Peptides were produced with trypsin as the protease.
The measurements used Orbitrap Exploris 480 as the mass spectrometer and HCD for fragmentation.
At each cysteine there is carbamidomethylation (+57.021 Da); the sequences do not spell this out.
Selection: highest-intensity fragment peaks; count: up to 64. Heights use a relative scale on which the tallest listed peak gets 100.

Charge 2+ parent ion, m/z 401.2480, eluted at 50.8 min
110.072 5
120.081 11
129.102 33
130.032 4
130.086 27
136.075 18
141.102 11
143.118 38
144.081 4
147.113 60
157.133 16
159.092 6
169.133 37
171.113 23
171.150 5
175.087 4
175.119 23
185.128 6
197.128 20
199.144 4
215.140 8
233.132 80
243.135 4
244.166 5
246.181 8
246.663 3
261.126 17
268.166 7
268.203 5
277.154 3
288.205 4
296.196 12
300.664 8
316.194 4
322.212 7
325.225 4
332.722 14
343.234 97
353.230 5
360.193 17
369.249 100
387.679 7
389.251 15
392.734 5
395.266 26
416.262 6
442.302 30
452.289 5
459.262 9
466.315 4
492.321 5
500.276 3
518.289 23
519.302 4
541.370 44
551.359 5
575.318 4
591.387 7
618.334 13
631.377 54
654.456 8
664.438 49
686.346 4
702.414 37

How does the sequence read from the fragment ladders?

Converting the precursor at m/z 401.2480 (2+) to neutral mass gives 800.481 Da.

We read the y series from the C-terminus, starting from water plus a proton (19.018):
y1 147.113: +128.095 = K
y2 246.181: +99.068 = V
y3 343.234: +97.053 = P
y4 442.302: +99.068 = V
y5 541.370: +99.068 = V
y6 654.456: +113.086 = L/I
Difference between MH+ and the last y ion: 147.03 = M(+15.99)

In the b series, reading runs from the N-terminus and begins at a proton (1.007):
b2 261.126: +260.119 = tentatively L/I + M(+15.99), or P + Y, order unknown
b3 360.193: +99.067 = V
b4 459.262: +99.069 = V
Taking water and the last b ion from MH+ leaves 324.22 = a gap, left open

The matched peptide is M(+15.99)IVVPVK, calculated mass 800.483 Da. Caveat: nothing in these steps tells L from I.

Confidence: firm, 99%
Fragment annotation: y1+ at 147.113 | y2+ at 246.181 | y3+ at 343.234 | y4+ at 442.302 | y5+ at 541.370 | y6+ at 654.456 | b2+ at 261.126 | b3+ at 360.193 | b4+ at 459.262 | y1-H2O+ at 129.102 | y1-NH3+ at 130.086 | y3-H2O+ at 325.225 | b2-CH4SO+ at 197.128 | b3-CH4SO+ at 296.196 | b4-CH4SO+ at 395.266 | b5-CH4SO+ at 492.321 | b6-CH4SO+ at 591.387 | a2+ at 233.132 | parent-CH4SO++ at 369.249 | parent-NH3++ at 392.734
Likely also present: VALETLR [z=2] - b2+ at 171.113 | y1+ at 175.119 | y2+ at 288.205 | y3+ at 389.251 | y4+ at 518.289 | y5+ at 631.377 | y6+ at 702.414